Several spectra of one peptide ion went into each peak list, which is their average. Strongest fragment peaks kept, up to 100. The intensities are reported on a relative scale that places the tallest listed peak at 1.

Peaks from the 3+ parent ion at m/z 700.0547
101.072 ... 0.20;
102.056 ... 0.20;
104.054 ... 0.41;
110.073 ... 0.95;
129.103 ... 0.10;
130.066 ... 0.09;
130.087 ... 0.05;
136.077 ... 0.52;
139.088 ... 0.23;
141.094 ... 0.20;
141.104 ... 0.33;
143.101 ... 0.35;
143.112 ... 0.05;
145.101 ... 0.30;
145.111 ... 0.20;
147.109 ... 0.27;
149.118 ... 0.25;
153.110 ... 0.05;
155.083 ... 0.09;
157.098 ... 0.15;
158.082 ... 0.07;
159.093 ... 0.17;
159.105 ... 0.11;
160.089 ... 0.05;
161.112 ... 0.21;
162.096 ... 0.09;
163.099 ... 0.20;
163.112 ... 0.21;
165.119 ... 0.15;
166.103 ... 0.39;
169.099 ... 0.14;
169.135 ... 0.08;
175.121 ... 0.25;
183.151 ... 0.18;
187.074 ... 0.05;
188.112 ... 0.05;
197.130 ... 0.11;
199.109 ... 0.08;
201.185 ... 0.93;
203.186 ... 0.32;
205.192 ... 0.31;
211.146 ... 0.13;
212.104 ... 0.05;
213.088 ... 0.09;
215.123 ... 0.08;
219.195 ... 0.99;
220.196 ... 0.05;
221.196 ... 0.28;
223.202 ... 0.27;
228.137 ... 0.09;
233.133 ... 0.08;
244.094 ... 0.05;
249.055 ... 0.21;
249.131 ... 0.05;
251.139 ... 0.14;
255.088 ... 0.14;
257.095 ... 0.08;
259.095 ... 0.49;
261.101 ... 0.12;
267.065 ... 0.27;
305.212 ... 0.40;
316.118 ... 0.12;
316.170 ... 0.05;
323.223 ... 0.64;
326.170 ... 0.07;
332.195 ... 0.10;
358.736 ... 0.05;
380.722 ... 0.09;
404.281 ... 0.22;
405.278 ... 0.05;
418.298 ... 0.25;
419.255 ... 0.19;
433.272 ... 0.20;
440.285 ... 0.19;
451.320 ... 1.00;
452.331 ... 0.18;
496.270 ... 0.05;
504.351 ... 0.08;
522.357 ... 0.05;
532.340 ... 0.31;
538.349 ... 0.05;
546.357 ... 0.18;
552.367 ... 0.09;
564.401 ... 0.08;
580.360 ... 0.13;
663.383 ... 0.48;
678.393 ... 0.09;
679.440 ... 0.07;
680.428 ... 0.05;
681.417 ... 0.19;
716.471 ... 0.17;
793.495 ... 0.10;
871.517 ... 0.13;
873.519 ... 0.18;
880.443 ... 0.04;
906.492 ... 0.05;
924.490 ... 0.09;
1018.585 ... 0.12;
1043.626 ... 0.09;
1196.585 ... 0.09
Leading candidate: (+304.21)-NLMPLLGMGGETEK(+304.21) (prob. 99%)
PTMs: an iTRAQ 8-plex tag on the N-terminus and an iTRAQ 8-plex tag on K14 | Molecular formula: C77[13C]14H156N22[15N]2O27S2 | Explained intensity: 20% | Backbone bonds with an ion: 9 of 13 | Source protein: Uncharacterized chaperone protein YegD (yegD, P36928) | Location: 263-276 | Protein's organism: Escherichia coli | Residues whose order the peaks leave open: P4-L5, L6-G7, G9-E11
Assignments:
* 451.320 = y1
* 663.383 = b3
* 104.054 = Imm-M
* 305.212 = intact tag
* 532.340 = b2
* 102.056 = Imm-E
* 681.417 = y3
* 419.255 = b1
* 452.331 = y1+i
* 873.519 = b5
* 580.360 = y2
* 924.490 = y6
* 1043.626 = b7
* 504.351 = a2
* 906.492 = y6-18

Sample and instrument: Species sampled: Escherichia coli. Which fragmentation method? HCD.